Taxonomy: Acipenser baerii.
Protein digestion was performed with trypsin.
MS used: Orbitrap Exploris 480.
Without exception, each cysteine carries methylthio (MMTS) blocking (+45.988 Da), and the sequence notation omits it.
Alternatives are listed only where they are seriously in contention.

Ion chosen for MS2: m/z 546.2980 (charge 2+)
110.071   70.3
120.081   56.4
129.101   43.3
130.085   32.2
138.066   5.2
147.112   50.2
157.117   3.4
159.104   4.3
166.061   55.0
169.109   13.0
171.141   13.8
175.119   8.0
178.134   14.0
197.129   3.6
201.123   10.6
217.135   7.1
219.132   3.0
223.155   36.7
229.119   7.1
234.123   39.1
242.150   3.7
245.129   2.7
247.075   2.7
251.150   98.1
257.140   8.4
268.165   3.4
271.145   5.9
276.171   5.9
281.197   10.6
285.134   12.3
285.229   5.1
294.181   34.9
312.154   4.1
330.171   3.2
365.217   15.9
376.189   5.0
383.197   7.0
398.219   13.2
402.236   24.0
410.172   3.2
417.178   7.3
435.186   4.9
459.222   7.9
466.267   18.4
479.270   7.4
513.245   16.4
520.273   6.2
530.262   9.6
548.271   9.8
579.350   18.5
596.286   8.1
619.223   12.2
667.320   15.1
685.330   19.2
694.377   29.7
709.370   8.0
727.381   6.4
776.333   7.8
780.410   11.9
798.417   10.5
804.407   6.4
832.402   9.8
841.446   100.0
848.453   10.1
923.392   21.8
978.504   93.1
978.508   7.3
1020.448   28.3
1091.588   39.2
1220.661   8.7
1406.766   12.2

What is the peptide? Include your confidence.
1. LHFDITAFK - 0.99

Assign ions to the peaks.
147.11 = y(1), 294.18 = y(2), 365.22 = y(3), 466.27 = y(4), 579.35 = y(5), 694.38 = y(6), 841.45 = y(7), 978.50 = y(8), 251.15 = b(2), 398.22 = b(3), 513.25 = b(4), 727.38 = b(6), 798.42 = b(7), 129.10 = y(1)-H2O, 130.09 = y(1)-NH3, 276.17 = y(2)-H2O, 709.37 = b(6)-H2O, 780.41 = b(7)-H2O, 223.16 = a(2), 1091.59 = precursor, 201.12 = int. DI-CO, 229.12 = int. DI, 257.14 = int. HF-CO, 285.13 = int. HF, 376.19 = int. FDI, 110.07 = H immonium, 120.08 = F immonium

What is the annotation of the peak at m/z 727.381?
You are looking at b(6) at m/z 727.381, which corresponds to the first 6 residues (LHFDIT), charge 1+.

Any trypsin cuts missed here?
It has none.

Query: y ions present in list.
y1, y2, y3, y4, y5, y6, y7 and y8.

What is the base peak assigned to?
The peak at m/z 841.446 comes from y(7), that is, the last 7 residues (FDITAFK), charge 1+.